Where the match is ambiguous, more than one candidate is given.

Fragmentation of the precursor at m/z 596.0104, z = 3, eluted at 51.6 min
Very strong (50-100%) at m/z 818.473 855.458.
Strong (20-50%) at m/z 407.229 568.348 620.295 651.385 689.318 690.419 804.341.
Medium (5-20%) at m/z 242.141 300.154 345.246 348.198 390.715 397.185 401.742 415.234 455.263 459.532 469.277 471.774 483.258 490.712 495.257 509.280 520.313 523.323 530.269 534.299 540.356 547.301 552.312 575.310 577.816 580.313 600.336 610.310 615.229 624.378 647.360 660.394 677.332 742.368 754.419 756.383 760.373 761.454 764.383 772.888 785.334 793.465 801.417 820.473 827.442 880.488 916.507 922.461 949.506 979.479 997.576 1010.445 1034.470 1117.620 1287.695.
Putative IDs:
  VQINLTEGLGAGILYPK, probability 99%
Elemental formula: C82H136N20O24 | Theoretical neutral mass: 1785.0036 Da | Bond coverage: 9 of 16 | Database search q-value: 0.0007 | Residues whose order the peaks leave open: V1-N4, E7-G8, G12-I13, Y15-K17
What each peak is:
300.154  internal-EGL
407.229  y3
455.263  b4
469.277  internal-QINL
520.313  y4
568.348  b5
651.385  b6-H2O
690.419  y6
761.454  y7
818.473  y8
855.458  b8
1117.620  y11

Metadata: Species sampled: Flavobacterium johnsoniae. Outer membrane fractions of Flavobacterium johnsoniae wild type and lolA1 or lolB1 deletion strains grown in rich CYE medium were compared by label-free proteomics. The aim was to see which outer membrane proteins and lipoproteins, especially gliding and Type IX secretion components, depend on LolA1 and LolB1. Membranes pelleted by ultracentrifugation, inner membrane solubilized with N-lauroylsarcosine; FASP trypsin digestion; nanoElute2 60 min gradient, C18 25 cm column; timsTOF Pro PASEF; PEAKS label-free quantification. The enzyme used for digestion was trypsin. Spectrometer: timsTOF Pro.